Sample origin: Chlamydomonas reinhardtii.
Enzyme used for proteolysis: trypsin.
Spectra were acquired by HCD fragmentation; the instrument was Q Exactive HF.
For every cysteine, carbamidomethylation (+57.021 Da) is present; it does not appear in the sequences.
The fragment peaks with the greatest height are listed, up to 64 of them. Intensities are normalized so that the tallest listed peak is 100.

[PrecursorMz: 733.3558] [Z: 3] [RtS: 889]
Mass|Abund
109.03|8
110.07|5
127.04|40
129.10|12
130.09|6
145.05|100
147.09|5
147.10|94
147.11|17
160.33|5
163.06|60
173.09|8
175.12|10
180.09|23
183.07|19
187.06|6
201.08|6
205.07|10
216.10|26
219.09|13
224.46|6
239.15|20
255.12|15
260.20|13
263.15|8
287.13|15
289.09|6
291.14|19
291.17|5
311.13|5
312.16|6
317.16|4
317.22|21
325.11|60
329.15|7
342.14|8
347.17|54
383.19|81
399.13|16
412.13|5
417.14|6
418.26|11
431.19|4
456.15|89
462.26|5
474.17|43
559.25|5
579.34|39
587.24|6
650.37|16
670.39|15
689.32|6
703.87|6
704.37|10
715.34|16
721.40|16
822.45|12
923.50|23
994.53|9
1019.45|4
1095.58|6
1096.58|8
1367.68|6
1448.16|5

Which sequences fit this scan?
TNASGQNSASGGATATTAAPGHLR, very strong, 99%

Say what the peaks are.
- 175.12: y1 +R
- 579.34: y5
- 650.37: y6 +A
- 721.40: y7 +A
- 822.45: y8 +T
- 923.50: y9 +T
- 462.26: y9(2+)
- 994.53: y10 +A
- 1095.58: y11 +T
- 1367.68: y15
- 216.10: b2 +TN
- 287.13: b3 +A
- 431.19: b5 +SG
- 559.25: b6 +Q
- 704.37: y7-NH3
- 110.07: imm H

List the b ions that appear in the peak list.
b2, b3, b5 and b6.

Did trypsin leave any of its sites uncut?
None were missed.